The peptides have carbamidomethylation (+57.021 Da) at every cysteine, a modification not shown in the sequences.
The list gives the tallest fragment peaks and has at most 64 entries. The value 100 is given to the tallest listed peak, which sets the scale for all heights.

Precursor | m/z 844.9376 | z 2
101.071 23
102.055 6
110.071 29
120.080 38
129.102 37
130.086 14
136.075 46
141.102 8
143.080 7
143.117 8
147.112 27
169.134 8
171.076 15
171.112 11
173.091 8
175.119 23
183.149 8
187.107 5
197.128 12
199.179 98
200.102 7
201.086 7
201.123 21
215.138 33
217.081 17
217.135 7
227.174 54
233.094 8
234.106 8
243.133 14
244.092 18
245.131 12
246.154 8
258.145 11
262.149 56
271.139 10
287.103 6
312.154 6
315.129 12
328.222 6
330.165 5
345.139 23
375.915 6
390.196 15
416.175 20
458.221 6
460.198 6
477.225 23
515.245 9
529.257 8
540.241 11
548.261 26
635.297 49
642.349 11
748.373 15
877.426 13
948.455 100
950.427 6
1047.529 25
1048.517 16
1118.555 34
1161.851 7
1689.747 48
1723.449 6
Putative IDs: {"LLTDQAVAELSASNEK": "99%"}
Modified residues: none | Calculated monoisotopic mass: 1687.8628 Da | Precursor error: -1.3 ppm | Matched intensity: 66% | Backbone bonds with an ion: 12 of 15 | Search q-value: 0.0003 | Protein: Cbf1 protein (DASC09_037430, A0AAV5QQI4) | Observed mass: 1687.861 Da
Fragment assignments:
  101.071 Imm-Q
  102.055 Imm-E
  129.102 y1-H2O
  130.086 y1-NH3
  143.117 internal-AV-CO
  147.112 y1
  171.112 internal-AV
  173.091 internal-AE-CO
  197.128 internal-LT-H2O
  199.179 a2
  200.102 internal-QA
  201.086 internal-AE
  201.123 internal-LS
  215.138 internal-LT
  217.081 internal-TD
  227.174 b2
  243.133 internal-EL
  244.092 internal-DQ
  258.145 y2-H2O
  312.154 internal-LTD-H2O
  315.129 internal-DQA
  328.222 b3
  330.165 internal-LTD
  345.139 internal-TDQ
  390.196 y3
  416.175 internal-TDQA
  458.221 internal-LTDQ
  460.198 y4-NH3
  477.225 y4
  548.261 y5
  635.297 y6
  642.349 b6
  748.373 y7
  877.426 y8
  948.455 y9
  1047.529 y10
  1118.555 y11

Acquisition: Digest: trypsin. Measurements were performed with Q Exactive as the instrument. Fragment m/z values are singly charged equivalents where a charge could be assigned, and as recorded otherwise.